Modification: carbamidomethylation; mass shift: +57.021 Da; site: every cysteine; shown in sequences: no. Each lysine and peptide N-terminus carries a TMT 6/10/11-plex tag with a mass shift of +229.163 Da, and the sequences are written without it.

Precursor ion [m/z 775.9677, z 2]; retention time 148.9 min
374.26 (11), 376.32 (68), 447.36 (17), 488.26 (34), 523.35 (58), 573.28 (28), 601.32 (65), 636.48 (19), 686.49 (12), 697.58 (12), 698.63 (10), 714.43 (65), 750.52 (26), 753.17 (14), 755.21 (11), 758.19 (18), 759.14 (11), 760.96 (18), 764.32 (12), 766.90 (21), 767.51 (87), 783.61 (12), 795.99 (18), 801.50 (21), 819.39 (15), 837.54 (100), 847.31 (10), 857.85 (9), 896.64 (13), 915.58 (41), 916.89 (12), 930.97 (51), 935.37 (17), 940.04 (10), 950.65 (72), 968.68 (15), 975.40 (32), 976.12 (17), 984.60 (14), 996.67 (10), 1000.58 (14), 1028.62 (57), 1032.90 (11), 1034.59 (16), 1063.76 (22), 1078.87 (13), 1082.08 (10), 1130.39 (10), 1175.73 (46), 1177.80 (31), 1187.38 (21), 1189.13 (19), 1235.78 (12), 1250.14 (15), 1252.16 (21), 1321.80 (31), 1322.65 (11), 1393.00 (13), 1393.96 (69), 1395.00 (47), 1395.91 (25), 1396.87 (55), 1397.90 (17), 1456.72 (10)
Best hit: GSNIISNLFK - 0.99
Modifications: only the fixed ones | Theoretical neutral mass: 1549.9234 Da | Explained intensity: 45% | Bonds covered: 8 of 9 | Order taken from the database: G1-S2
Marked peaks: 376.32 = y1+; 523.35 = y2+; 636.48 = y3+; 750.52 = y4+; 837.54 = y5+; 950.65 = y6+; 1063.76 = y7+; 1177.80 = y8+; 374.26 = b2+; 488.26 = b3+; 601.32 = b4+; 714.43 = b5+; 801.50 = b6+; 915.58 = b7+; 1028.62 = b8+; 1175.73 = b9+; 686.49 = a5+; 766.90 = parent-H2O++

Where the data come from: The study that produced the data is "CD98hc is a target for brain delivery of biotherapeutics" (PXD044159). The sample comes from Homo sapiens. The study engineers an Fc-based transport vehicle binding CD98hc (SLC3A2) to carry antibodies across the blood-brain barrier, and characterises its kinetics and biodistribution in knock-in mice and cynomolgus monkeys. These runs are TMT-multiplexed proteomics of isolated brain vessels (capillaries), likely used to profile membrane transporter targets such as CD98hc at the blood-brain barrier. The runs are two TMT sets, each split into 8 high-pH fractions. The peptides come from proteins digested with trypsin. Note that the data were acquired on Orbitrap Fusion with CID fragmentation. Fragments were measured at unit resolution, so match them within 0.5 m/z.